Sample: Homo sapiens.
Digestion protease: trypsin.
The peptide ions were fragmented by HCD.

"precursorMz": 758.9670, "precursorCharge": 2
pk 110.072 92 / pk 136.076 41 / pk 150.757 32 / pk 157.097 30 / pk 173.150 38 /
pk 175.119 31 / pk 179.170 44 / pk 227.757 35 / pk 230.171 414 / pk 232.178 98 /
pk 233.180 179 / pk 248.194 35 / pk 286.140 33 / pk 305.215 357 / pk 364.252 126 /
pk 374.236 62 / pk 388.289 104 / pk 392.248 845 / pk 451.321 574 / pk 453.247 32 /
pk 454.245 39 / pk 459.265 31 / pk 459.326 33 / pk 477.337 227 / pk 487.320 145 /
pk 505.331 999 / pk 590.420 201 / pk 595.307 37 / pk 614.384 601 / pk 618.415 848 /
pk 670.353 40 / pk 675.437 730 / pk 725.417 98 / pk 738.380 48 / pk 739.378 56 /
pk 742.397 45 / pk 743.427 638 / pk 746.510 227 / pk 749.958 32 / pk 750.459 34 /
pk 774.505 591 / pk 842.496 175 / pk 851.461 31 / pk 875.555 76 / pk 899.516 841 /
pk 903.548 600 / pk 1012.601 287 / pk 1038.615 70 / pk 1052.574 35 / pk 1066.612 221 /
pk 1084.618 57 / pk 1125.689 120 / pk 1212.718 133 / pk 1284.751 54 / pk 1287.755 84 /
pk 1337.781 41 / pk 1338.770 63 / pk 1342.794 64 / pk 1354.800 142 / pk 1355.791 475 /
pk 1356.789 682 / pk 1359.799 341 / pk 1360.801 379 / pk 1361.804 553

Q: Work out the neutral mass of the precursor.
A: It is 1515.919 Da, since (m/z − 1.00728) × 2 gives that value.

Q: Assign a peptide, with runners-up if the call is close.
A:
#1 (tmtpro)-SLIGVEYK(tmtpro) (high)

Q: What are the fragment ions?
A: 451.321 y1, 614.384 y2, 743.427 y3, 842.496 y4, 899.516 y5, 1012.601 y6, 1125.689 y7, 392.248 b1, 505.331 b2, 618.415 b3, 675.437 b4, 774.505 b5, 903.548 b6, 1066.612 b7, 725.417 y3-H2O, 487.320 b2-H2O, 364.252 a1, 477.337 a2, 590.420 a3, 746.510 a5, 875.555 a6, 1038.615 a7, 749.958 parent-H2O 2+, 750.459 parent-NH3 2+, 157.097 int(GV), 286.140 int(GVE), 136.076 imm. Y, 305.215 cleaved tag

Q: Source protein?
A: Bifunctional glutamate/proline--tRNA ligase (EPRS1, P07814), residues 944 to 951.

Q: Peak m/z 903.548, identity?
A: Peak at m/z 903.548, assigned b6: the first 6 residues (SLIGVE), charge 1+.

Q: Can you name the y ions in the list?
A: y1, y2, y3, y4, y5, y6 and y7.

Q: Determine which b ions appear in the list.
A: b1, b2, b3, b4, b5, b6 and b7.